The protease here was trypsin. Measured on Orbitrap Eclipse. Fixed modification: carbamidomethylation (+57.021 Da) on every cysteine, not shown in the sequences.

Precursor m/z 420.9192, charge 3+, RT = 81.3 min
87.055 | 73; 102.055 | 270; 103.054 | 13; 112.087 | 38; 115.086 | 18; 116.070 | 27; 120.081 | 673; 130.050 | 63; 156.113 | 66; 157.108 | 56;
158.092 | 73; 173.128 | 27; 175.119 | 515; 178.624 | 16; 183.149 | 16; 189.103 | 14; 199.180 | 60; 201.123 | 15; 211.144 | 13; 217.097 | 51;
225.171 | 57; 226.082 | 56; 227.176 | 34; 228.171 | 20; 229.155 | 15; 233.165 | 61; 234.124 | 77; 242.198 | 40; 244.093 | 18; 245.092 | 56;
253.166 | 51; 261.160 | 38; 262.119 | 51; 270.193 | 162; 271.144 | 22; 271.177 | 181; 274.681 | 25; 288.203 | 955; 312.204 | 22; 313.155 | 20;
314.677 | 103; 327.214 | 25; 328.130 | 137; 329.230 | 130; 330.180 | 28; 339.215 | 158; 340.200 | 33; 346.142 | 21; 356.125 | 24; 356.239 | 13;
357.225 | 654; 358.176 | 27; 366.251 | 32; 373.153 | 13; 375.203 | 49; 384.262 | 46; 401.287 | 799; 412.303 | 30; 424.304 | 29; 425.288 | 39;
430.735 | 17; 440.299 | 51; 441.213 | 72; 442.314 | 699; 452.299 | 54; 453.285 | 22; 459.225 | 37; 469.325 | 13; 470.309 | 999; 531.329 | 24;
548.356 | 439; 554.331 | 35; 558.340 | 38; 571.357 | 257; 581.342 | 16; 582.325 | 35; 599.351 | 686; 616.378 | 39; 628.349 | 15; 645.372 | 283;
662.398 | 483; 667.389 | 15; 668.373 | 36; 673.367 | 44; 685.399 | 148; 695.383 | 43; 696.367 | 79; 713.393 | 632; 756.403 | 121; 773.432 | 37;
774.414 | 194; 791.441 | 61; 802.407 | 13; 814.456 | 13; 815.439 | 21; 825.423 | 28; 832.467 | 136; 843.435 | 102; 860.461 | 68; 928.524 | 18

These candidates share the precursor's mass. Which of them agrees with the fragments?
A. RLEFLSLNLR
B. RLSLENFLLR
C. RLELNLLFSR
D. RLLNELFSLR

B = RLSLENFLLR.

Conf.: 99%
Peak assignments:
ion	m/z
y1	175.119
y2	288.203
y3	401.287
y4	548.356
y4++	274.681
y5	662.398
y6	791.441
b2	270.193
b3	357.225
b4	470.309
b5	599.351
b6	713.393
b7	860.461
b7++	430.735
y1-H2O	157.108
y1-NH3	158.092
y2-NH3	271.177
y3-NH3	384.262
y4-NH3	531.329
y5-NH3	645.372
y6-H2O	773.432
y6-NH3	774.414
b2-NH3	253.166
b3-H2O	339.215
b3-NH3	340.200
b4-H2O	452.299
b4-NH3	453.285
b5-H2O	581.342
b5-NH3	582.325
b6-H2O	695.383
b6-NH3	696.367
b7-NH3	843.435
a2	242.198
a3	329.230
a4	442.314
a5	571.357
a6	685.399
a7	832.467
int LS-CO	173.128
int LL-CO	199.180
int LS	201.123
int EN-H2O	226.082
int LL	227.176
int FL-CO	233.165
int NF-CO	234.124
int EN	244.093
int FL	261.160
int NF	262.119
int NFL	375.203
imm. N	87.055
imm. E	102.055
imm. R-NH3	112.087
imm. F	120.081